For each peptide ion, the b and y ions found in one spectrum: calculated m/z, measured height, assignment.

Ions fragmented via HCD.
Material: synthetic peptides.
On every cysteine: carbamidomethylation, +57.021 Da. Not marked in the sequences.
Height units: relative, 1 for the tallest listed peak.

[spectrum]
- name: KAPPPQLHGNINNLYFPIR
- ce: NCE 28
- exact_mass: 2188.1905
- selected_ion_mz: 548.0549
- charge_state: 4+
m/z & Abundance & label \\
175.119 & 0.049 & y(1) \\
193.132 & 0.041 & y(3)(2+) \\
200.139 & 0.058 & b(2) \\
246.152 & 0.004 & b(5)(2+) \\
266.666 & 0.049 & y(4)(2+) \\
288.203 & 0.015 & y(2) \\
297.192 & 0.011 & b(3) \\
310.182 & 0.012 & b(6)(2+) \\
348.197 & 0.020 & y(5)(2+) \\
385.256 & 0.377 & y(3) \\
394.245 & 0.011 & b(4) \\
423.235 & 0.023 & b(12)(3+) \\
435.253 & 0.004 & b(8)(2+) \\
461.249 & 0.101 & b(13)(3+) \\
463.764 & 0.018 & b(9)(2+) \\
498.944 & 0.004 & b(14)(3+) \\
520.785 & 0.182 & b(10)(2+) \\
532.324 & 0.618 & y(4) \\
577.327 & 0.163 & b(11)(2+) \\
619.356 & 0.006 & b(6) \\
634.349 & 0.304 & b(12)(2+) \\
691.370 & 0.688 & b(13)(2+) \\
695.388 & 1.000 & y(5) \\
732.440 & 0.005 & b(7) \\
747.912 & 0.170 & b(14)(2+) \\
808.472 & 0.049 & y(6) \\
829.444 & 0.033 & b(15)(2+) \\
869.499 & 0.014 & b(8) \\
922.515 & 0.023 & y(7) \\
1040.564 & 0.005 & b(10) \\

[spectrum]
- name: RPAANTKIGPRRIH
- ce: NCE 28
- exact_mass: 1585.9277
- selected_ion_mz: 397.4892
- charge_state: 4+
m/z & Abundance & label \\
156.077 & 0.042 & y(1) \\
254.161 & 0.106 & b(2) \\
255.643 & 0.014 & b(5)(2+) \\
269.161 & 0.016 & y(2) \\
306.167 & 0.011 & b(6)(2+) \\
325.198 & 0.454 & b(3) \\
359.893 & 0.132 & y(9)(3+) \\
368.222 & 0.182 & y(6)(2+) \\
370.214 & 0.010 & b(7)(2+) \\
388.232 & 0.013 & b(11)(3+) \\
396.235 & 0.391 & b(4) \\
421.586 & 0.022 & y(11)(3+) \\
424.764 & 1.000 & y(7)(2+) \\
425.262 & 0.383 & y(3) \\
426.756 & 0.025 & b(8)(2+) \\
440.265 & 0.035 & b(12)(3+) \\
445.265 & 0.017 & y(12)(3+) \\
477.616 & 0.151 & y(13)(3+) \\
477.960 & 0.137 & b(13)(3+) \\
488.812 & 0.460 & y(8)(2+) \\
510.278 & 0.308 & b(5) \\
539.336 & 0.444 & y(9)(2+) \\
581.363 & 0.018 & y(4) \\
596.357 & 0.169 & y(10)(2+) \\
611.326 & 0.096 & b(6) \\
631.876 & 0.067 & y(11)(2+) \\
667.394 & 0.046 & y(12)(2+) \\
715.921 & 0.065 & y(13)(2+) \\
716.436 & 0.033 & b(13)(2+) \\
739.421 & 0.012 & b(7) \\

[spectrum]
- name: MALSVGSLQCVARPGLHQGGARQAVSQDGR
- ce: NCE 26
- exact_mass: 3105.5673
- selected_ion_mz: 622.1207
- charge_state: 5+
m/z & Abundance & label \\
175.119 & 0.027 & y(1) \\
203.085 & 0.957 & b(2) \\
232.140 & 0.357 & y(2) \\
316.169 & 0.308 & b(3) \\
403.201 & 0.134 & b(4) \\
475.226 & 0.032 & y(4) \\
489.578 & 0.082 & y(14)(3+) \\
502.269 & 0.042 & b(5) \\
559.291 & 0.024 & b(6) \\
562.258 & 0.026 & y(5) \\
572.794 & 0.020 & y(11)(2+) \\
578.631 & 0.046 & y(17)(3+) \\
601.305 & 0.118 & y(12)(2+) \\
630.665 & 0.062 & y(18)(3+) \\
654.344 & 0.241 & y(19)(3+) \\
655.005 & 0.110 & b(19)(3+) \\
665.335 & 0.150 & y(13)(2+) \\
687.355 & 0.164 & b(13)(2+) \\
687.367 & 0.164 & y(20)(3+) \\
732.363 & 0.028 & y(7) \\
733.864 & 0.044 & y(14)(2+) \\
740.710 & 0.431 & y(21)(3+) \\
783.396 & 0.480 & y(22)(3+) \\
821.091 & 0.164 & y(23)(3+) \\
850.102 & 0.188 & y(24)(3+) \\
867.443 & 0.130 & y(17)(2+) \\
869.109 & 1.000 & y(25)(3+) \\
902.132 & 0.122 & y(26)(3+) \\
931.142 & 0.186 & y(27)(3+) \\
1188.113 & 0.031 & b(23)(2+) \\